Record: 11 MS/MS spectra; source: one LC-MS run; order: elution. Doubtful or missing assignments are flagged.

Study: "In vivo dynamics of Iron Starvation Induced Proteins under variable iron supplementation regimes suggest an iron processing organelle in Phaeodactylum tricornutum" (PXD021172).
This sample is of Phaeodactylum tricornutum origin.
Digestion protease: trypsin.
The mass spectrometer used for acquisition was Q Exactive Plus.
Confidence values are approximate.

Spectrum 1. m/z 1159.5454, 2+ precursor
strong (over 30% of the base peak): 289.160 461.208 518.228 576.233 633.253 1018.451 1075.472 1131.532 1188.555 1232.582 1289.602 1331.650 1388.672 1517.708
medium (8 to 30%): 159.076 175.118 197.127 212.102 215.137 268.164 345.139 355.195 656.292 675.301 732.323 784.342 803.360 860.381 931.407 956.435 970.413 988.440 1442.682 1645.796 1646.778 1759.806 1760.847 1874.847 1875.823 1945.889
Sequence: LTASADNQE(+57.02)VTISQQVDGDNR
Reliability: 0.25
Also possible: LTASADNQEVTISQQVD(+57.02)GDNR (0.25); LTASADNQEVTISQQVDGD(+57.02)NR (0.20)
Peak annotations under the best match: AS internal = 159.076, y1 = 175.118, b2-H2O = 197.127, b2 = 215.137, b3-H2O = 268.164, y2 = 289.160, ASAD internal = 345.139, b4-H2O = 355.195, y4 = 461.208, y5 = 576.233, b7-NH3 = 656.292, y6 = 675.301, b8-NH3 = 784.342, y7 = 803.360, y8 = 931.407, b9-NH3 = 970.413, y9 = 1018.451, y10 = 1131.532, y11 = 1232.582, y12 = 1331.650, y13 = 1517.708, y15 = 1759.806, y16 = 1874.847, y17 = 1945.889

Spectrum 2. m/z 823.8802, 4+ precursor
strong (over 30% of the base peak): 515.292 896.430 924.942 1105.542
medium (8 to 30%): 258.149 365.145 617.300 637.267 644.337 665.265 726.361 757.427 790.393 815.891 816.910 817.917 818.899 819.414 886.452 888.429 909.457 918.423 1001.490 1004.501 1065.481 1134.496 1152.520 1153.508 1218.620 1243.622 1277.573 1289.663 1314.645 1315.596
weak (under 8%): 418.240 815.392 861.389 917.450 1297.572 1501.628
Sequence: SNYYHPVGFSYEPDGAH(+57.02)ANKDELEPGVSR
Reliability: 0.25
Also possible: SNYYHPVGFSYEPD(+57.02)GAHANKDELEPGVSR (0.20); SNYYHPVGFSYE(+57.02)PDGAHANKDELEPGVSR (0.20)
Peak annotations under the best match: y5 2+ = 258.149, b3 = 365.145, y4 = 418.240, y5 = 515.292, a5 = 637.267, y6 = 644.337, b5 = 665.265, y7 = 757.427, y14 2+ = 790.393, y15 2+ = 818.899, b7 = 861.389, y8 = 886.452, b8 = 918.423, y17 2+ = 924.942, y9 = 1001.490, b9 = 1065.481, b10-H2O = 1134.496, b10 = 1152.520, y11 = 1243.622, b11-H2O = 1297.572, y12 = 1314.645, b11 = 1315.596

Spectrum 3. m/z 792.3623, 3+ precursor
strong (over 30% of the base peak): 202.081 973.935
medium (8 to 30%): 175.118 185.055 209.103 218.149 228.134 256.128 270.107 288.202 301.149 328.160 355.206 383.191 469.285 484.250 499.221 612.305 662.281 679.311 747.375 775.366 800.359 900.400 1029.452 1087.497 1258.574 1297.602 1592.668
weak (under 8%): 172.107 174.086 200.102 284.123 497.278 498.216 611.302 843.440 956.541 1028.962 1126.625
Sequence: SNVQFAEFH(+57.02)GTC(+57.02)DDILEHAK
Reliability: 0.30
Peak annotations: a2 = 174.086, b2-NH3 = 185.055, b2 = 202.081, HA internal = 209.103, y2 = 218.149, VQ internal = 228.134, b3-NH3 = 284.123, b3 = 301.149, y3 = 355.206, y4 = 484.250, y13 2+ = 800.359, y15 2+ = 900.400, y16 2+ = 973.935, y17-H2O 2+ = 1028.962, y17-NH3 2+ = 1029.452, y18 2+ = 1087.497, y11 = 1258.574

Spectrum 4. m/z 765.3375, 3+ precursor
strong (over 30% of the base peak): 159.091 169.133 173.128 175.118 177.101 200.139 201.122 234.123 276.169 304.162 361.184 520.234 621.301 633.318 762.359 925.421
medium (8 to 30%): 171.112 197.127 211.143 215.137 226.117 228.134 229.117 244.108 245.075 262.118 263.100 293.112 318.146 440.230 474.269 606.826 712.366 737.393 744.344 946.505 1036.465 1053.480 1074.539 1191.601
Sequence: (+57.02)-FVGLM(+15.99)FDEDNQYELSEER
Reliability: 0.75
Peak annotations: GL internal = 171.112, LS-CO internal = 173.128, y1 = 175.118, a1 = 177.101, LS internal = 201.122, DE internal = 245.075, FD internal = 263.100, a2 = 276.169, YE internal = 293.112, b2 = 304.162, GLM(+15.99) internal = 318.146, b3 = 361.184, b4 = 474.269, y4 = 520.234, b5 = 621.301, y5 = 633.318, y6-H2O = 744.344, y6 = 762.359, y7 = 925.421, y8 = 1053.480

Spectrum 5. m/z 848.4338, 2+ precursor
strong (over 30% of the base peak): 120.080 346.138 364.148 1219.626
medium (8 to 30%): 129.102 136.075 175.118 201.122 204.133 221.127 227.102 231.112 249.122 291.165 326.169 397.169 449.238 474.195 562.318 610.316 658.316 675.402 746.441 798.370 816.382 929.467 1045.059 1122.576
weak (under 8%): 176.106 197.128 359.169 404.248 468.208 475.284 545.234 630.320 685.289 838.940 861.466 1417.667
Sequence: no confident match

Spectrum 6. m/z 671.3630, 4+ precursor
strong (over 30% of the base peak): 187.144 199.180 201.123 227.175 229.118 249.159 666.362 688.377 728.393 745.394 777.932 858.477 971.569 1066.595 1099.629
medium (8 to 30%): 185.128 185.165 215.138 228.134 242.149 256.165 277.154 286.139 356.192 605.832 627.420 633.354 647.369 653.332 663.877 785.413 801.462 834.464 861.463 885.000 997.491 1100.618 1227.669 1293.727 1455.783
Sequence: IILDDNTETIVEVQQLLGD(+57.02)NKVR
Reliability: 0.55
Also possible: IILDDNTETIVEVQQLLGDNK(+57.02)VR (0.15)
Peak annotations under the best match: TI-CO internal = 187.144, a2 = 199.180, LD-CO internal = 201.123, TI internal = 215.138, b2 = 227.175, VQ internal = 228.134, LD internal = 229.118, QL internal = 242.149, VQQ internal = 356.192, y10-NH3 2+ = 605.832, y16 3+ = 633.354, y11 2+ = 663.877, y5 = 688.377, y12 2+ = 728.393, y6 = 745.394, y13 2+ = 777.932, b7 = 785.413, y14 2+ = 834.464, y7 = 858.477, y15 2+ = 885.000, y8 = 971.569, b9-H2O = 997.491, y9 = 1099.629, b11 = 1227.669, b13 = 1455.783

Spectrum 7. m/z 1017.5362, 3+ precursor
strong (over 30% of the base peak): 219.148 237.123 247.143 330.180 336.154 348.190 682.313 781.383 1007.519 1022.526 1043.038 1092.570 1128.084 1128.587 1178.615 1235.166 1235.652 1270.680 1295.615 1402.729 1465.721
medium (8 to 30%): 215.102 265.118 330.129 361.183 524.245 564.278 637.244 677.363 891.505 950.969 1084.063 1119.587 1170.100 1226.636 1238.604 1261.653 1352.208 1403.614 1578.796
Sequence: FVTYALTAVALQH(+57.02)LGLGTDQLVGTYGER
Reliability: 0.70
Peak annotations: a2 = 219.148, TY-CO internal = 237.123, b2 = 247.143, TY internal = 265.118, b3-H2O = 330.180, TYA internal = 336.154, b3 = 348.190, y3 = 361.183, y4 = 524.245, b5-H2O = 564.278, b6-H2O = 677.363, y6 = 682.313, y7 = 781.383, y17 2+ = 950.969, y18 2+ = 1007.519, y9 = 1022.526, y19 2+ = 1043.038, y20-NH3 2+ = 1084.063, y20 2+ = 1092.570, y21-NH3 2+ = 1119.587, y21 2+ = 1128.084, y21 2+ iso1 = 1128.587, y22-NH3 2+ = 1170.100, y22 2+ = 1178.615, y23-NH3 2+ = 1226.636, y23 2+ = 1235.166, y11 = 1238.604, y24 2+ = 1270.680, y12 = 1295.615, y25 2+ = 1352.208, y26 2+ = 1402.729, y14 = 1465.721, y15 = 1578.796

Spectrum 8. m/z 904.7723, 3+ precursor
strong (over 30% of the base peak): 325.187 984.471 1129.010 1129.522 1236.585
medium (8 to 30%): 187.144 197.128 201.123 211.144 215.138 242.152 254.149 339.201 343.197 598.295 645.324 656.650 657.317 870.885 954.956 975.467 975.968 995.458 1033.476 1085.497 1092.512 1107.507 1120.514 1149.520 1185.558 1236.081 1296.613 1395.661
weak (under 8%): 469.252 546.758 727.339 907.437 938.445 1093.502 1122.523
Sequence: AAVTLSSDPINPIVFGPGPNEEFFR and a calcium ion in place of two protons (+37.947 Da), position not fixed by the fragments
Reliability: 0.90
Peak annotations: TL-CO internal = 187.144, TL-H2O internal = 197.128, VT internal = 201.123, PI internal = 211.144, TL internal = 215.138, b3 = 242.152, b4-H2O = 325.187, b4 = 343.197, y3 = 469.252, y9 2+ = 546.758, y4 = 598.295, y5 = 727.339, y7 = 938.445, y8 = 995.458, y18-NH3 2+ = 1033.476, y19 2+ = 1085.497, y9 = 1092.512, b11 = 1107.507, y20-NH3 2+ = 1120.514, y20 2+ = 1129.010, y20 2+ iso1 = 1129.522, y10 = 1149.520, y21 2+ = 1185.558, y22 2+ = 1236.081, y22 2+ iso1 = 1236.585, y11 = 1296.613, y12 = 1395.661

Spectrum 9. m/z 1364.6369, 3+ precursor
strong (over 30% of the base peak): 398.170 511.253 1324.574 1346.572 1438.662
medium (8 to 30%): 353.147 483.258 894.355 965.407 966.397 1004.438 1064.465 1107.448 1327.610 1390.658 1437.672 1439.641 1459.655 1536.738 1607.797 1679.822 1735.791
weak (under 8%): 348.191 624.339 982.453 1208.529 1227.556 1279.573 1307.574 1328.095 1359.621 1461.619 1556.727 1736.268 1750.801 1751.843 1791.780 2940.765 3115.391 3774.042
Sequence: YAYIIENDGFTEKAEAEGATFAAAVLPYVASC(+57.02)NAEDAK + a sodium ion in place of a proton (+21.982 Da) (site open)
Reliability: 0.40
Peak annotations: AYI internal = 348.191, b3 = 398.170, a4 = 483.258, b4 = 511.253, b5 = 624.339, y8 = 894.355, y9 = 965.407, b8 = 1004.438, y10 = 1064.465, b10 = 1208.529, y12-NH3 = 1307.574, y12 = 1324.574, b25 2+ = 1328.095, y13 = 1437.672, y14 = 1536.738, y15 = 1607.797

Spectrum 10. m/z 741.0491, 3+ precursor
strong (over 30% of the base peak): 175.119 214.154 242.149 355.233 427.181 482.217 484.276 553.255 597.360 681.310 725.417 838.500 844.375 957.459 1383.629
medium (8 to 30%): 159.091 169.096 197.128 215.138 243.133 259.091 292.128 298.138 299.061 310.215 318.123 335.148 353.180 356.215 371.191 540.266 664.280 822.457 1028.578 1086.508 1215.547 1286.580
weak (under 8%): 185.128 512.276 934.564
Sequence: (+57.02)-ALLELQLPAEELYQAFC(+57.02)R
Reliability: 0.75
Peak annotations: PA internal = 169.096, y1 = 175.119, a2 = 214.154, LE-CO internal = 215.138, b2 = 242.149, LE internal = 243.133, EE internal = 259.091, YQ internal = 292.128, PAE internal = 298.138, y2-NH3 = 318.123, y2 = 335.148, ELQ-H2O internal = 353.180, b3 = 355.233, LLE internal = 356.215, ELQ internal = 371.191, PAEE internal = 427.181, y3 = 482.217, b4 = 484.276, PAEEL internal = 540.266, y4 = 553.255, b5 = 597.360, y5-NH3 = 664.280, y5 = 681.310, b6 = 725.417, b7 = 838.500, y6 = 844.375, y7 = 957.459, y8 = 1086.508, y9 = 1215.547, y10 = 1286.580, y11 = 1383.629

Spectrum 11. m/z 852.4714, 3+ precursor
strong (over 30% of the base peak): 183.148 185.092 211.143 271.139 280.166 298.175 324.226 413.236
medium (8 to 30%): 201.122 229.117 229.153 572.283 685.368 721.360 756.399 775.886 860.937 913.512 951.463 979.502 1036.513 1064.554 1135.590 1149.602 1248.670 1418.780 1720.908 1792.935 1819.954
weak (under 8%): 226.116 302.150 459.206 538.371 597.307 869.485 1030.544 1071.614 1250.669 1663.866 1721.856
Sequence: AAQMGILALMVH(+57.02)EQLGVPIIPSLP
Reliability: 0.45
Also possible: AAQMGILALMVHE(+57.02)QLGVPIIPSLP (0.20); AAQMGILALM(+57.02)VHEQLGVPIIPSLP (0.10)
Peak annotations under the best match: y2-H2O = 211.143, y2 = 229.153, b3 = 271.139, y3-H2O = 298.175, MGI internal = 302.150, PII internal = 324.226, y4 = 413.236, b5 = 459.206, b6 = 572.283, b7 = 685.368, b8 = 756.399, b14 2+ = 775.886, b16 2+ = 860.937, b9 = 869.485, b15 = 1663.866, b16 = 1720.908, b17 = 1819.954